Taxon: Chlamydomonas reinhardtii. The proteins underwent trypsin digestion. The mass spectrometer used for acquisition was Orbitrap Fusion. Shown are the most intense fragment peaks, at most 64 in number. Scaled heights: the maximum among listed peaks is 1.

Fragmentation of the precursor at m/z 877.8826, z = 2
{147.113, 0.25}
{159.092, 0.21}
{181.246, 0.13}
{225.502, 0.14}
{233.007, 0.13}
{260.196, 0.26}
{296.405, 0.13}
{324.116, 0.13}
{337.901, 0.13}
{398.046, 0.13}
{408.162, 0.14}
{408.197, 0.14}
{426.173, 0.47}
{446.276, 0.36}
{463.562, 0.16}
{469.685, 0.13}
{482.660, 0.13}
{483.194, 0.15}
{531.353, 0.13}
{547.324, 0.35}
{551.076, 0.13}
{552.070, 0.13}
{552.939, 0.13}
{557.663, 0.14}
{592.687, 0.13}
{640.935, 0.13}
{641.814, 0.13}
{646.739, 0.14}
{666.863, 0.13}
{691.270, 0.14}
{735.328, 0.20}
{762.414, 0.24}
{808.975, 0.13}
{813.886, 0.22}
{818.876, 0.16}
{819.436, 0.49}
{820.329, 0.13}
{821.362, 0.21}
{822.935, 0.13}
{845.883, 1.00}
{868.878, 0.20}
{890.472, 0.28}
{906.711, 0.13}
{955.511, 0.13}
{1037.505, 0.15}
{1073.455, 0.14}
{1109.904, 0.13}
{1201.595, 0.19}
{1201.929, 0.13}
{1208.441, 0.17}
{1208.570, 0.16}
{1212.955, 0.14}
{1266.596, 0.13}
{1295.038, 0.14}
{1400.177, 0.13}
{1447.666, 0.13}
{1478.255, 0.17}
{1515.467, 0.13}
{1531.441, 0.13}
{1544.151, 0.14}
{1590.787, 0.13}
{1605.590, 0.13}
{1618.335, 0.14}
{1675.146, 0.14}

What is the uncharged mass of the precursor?
1753.751 Da; that is (m/z − 1.00728) times 2.

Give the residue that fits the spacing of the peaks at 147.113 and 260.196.
A gap of 113.083 fits leucine or isoleucine (L/I), residue mass 113.084.

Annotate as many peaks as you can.
mz,ion
147.11,y1
159.09,imm W
260.20,y2
426.17,b7-CH4SO
446.28,y3
483.19,b8-CH4SO
547.32,y4
735.33,y16++
762.41,y7
819.44,y8
845.88,precursor-CH4SO++
868.88,precursor-H2O++
890.47,y9
1037.51,y10
1201.60,y14-CH4SO
1208.44,b17
1208.57,y13

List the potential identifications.
GGGGGGM(+15.99)GGGGM(+15.99)AGGGTTWLK
Posterior probability: 0.99
Not ruled out: none

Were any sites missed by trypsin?
It has none.

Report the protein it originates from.
RRM domain-containing protein (CHLRE_17g741850v5, A8JE98), residues 181 to 201.